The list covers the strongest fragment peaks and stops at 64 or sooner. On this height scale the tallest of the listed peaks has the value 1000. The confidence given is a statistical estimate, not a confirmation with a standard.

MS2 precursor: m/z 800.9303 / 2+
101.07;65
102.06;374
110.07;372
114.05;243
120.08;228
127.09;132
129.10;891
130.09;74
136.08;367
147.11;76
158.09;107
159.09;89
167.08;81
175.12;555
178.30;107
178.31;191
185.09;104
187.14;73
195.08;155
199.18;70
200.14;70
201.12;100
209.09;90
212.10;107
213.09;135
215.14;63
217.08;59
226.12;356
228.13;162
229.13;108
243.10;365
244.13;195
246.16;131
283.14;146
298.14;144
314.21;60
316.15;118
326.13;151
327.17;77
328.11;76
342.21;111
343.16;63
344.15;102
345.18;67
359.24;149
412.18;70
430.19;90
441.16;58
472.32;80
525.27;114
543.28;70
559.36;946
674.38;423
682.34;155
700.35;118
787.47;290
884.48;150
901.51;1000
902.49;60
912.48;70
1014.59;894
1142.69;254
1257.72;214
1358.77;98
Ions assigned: y1 at 175.12, y2 at 246.16, y3 at 359.24, y4 at 472.32, y5 at 559.36, y6 at 674.38, y7 at 787.47, y8 at 901.51, y9 at 1014.59, y10 at 1142.69, y11 at 1257.72, y12 at 1358.77, b1 at 114.05, b2 at 243.10, b3 at 344.15, b6 at 700.35, y1-17 at 158.09, y2-17 at 229.13, y3-17 at 342.21, y8-17 at 884.48, b3-18 at 326.13, b4-18 at 441.16, b6-18 at 682.34, a3 at 316.15, int LN-28 at 200.14, int SI at 201.12, int TD at 217.08, int LN at 228.13, int DK at 244.13, int SII at 314.21, int TDK-18 at 327.17, int NID at 343.16, int TDK at 345.18, int NIDS at 430.19, Imm-E at 102.06
Candidate: [+42.0106]-AETDKLNIDSIIAR (confidence 0.99)
Molecular formula: C68H117N19O25
Calculated monoisotopic mass: 1599.8468 Da
Share of listed intensity explained: 64%
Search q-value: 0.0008
From protein: Serine/threonine-protein phosphatase (O3P69_012977, A0AAW0TTT3)
Species: Scylla paramamosain
Residues whose order the peaks leave open: none

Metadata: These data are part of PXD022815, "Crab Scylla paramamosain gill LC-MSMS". Derived from Scylla paramamosain. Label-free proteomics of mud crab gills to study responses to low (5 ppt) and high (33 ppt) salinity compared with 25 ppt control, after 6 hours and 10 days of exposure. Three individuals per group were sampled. Digested with trypsin. Spectra were acquired by HCD fragmentation; the instrument was Orbitrap Fusion Lumos.